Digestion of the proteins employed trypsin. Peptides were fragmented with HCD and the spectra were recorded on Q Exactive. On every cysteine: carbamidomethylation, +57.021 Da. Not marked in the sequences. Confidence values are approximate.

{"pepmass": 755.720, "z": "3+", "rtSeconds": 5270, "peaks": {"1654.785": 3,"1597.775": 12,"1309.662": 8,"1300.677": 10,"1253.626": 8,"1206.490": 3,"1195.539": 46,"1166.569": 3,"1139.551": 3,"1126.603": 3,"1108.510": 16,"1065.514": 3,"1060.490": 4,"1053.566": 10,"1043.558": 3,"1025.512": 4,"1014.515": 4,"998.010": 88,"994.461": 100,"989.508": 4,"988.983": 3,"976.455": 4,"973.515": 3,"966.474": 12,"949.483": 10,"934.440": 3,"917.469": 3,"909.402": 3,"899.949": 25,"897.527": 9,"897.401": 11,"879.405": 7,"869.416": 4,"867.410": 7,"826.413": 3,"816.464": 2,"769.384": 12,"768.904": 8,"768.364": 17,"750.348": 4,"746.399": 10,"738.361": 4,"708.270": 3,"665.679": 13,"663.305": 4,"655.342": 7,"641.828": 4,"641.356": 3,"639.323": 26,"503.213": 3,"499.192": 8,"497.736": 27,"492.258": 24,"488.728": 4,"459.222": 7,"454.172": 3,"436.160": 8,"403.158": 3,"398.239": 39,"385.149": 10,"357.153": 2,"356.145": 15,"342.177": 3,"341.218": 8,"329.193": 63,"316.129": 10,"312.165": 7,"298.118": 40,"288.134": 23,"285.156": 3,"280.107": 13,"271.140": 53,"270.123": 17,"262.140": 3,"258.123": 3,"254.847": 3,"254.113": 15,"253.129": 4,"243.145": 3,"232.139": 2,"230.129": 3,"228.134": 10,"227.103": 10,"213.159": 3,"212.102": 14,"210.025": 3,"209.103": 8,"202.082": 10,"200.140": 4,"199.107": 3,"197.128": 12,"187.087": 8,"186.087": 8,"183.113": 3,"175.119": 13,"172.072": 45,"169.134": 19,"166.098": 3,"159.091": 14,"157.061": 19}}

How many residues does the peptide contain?
21 residues.

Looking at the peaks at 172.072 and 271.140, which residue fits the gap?
They sit 99.068 apart, and that matches valine (V) (residue mass 99.068).

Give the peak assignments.
y3+ +PPK at 341.218, y4+ +G at 398.239, y8+ at 869.416, y9+ +R at 1025.512, y12+ +AVN at 1309.662, y12++ at 655.342, y14++ +NL at 768.904, y15++ +D at 826.413, y16++ +F at 899.949, y17++ +V at 949.483, y18++ +P at 998.010, y18+++ at 665.679, b2+ +NG at 172.072, b3+ +V at 271.140, b3-H2O+ at 253.129, b3-NH3+ at 254.113, a3+ at 243.145, int(AVN) at 285.156, int(PVFD) at 459.222

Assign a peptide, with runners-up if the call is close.
NGVPVFDNLAVNRPCVN[Deamidated]GPPK
ID confidence: 0.98